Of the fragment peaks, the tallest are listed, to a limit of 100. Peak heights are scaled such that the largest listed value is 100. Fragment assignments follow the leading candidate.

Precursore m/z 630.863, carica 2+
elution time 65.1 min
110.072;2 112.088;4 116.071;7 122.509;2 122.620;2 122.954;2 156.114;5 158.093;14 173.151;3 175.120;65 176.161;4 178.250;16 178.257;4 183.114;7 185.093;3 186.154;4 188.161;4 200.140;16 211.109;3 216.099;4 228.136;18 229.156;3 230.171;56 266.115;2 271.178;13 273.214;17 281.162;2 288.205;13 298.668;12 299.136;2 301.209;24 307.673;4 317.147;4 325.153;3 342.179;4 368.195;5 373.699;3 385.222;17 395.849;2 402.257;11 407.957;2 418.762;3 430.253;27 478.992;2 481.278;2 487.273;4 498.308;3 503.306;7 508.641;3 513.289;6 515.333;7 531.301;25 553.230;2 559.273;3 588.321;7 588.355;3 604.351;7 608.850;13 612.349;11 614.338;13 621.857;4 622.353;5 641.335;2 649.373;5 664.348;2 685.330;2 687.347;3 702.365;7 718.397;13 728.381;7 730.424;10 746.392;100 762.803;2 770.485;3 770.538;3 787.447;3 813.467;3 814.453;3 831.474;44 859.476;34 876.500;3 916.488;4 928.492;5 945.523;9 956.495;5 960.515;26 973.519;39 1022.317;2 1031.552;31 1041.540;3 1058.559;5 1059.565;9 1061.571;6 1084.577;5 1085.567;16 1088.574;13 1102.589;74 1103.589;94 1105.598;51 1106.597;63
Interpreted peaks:
y1 +R: 175.120
y2 +I: 288.205
y4 +LN: 515.333
y6 +TN: 730.424
y7 +T: 831.474
y8 +E: 960.515
b1 +[TMT6plex]-A: 301.209
b2 +E: 430.253
b3 +T: 531.301
b5 +TN: 746.392
b6 +L: 859.476
b7 +N: 973.519
y1-NH3: 158.093
y2-NH3: 271.178
y3-NH3: 385.222
y4-NH3: 498.308
y5-NH3: 612.349
y7-H2O: 813.467
y7-NH3: 814.453
b3-H2O: 513.289
b4-H2O: 614.338
b5-H2O: 728.381
b7-NH3: 956.495
a1: 273.214
a2: 402.257
a3: 503.306
a5: 718.397
a7: 945.523
p-H2O++: 621.857
p-NH3++: 622.353
NL-CO internal: 200.140
TN internal: 216.099
NL internal: 228.136
TTN-H2O internal: 299.136
TTN internal: 317.147
NLN internal: 342.179
Imm-R-NH3: 112.088
intact tag: 230.171
Ranked matches:
- [TMT6plex]-AETTNLNIR | 0.99
Mods: a TMT 6/10/11-plex tag on the N-terminus
Formula: C50[13C]4H94N15[15N]O18
Monoisotopic mass: 1259.7037 Da
Species: Desulfitobacterium hafniense
Stretches of unproven order: T4-N5

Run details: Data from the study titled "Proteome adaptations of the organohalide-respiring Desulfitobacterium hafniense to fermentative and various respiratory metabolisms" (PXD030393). Origin (species): Desulfitobacterium hafniense DCB-2. Experimental condition: strain: DCB-2; material: cells; extract: OFF-Gel peptide fraction; fraction: 08. Digestion enzyme: trypsin. Peptides were fragmented with HCD and the spectra were recorded on Orbitrap Fusion Lumos.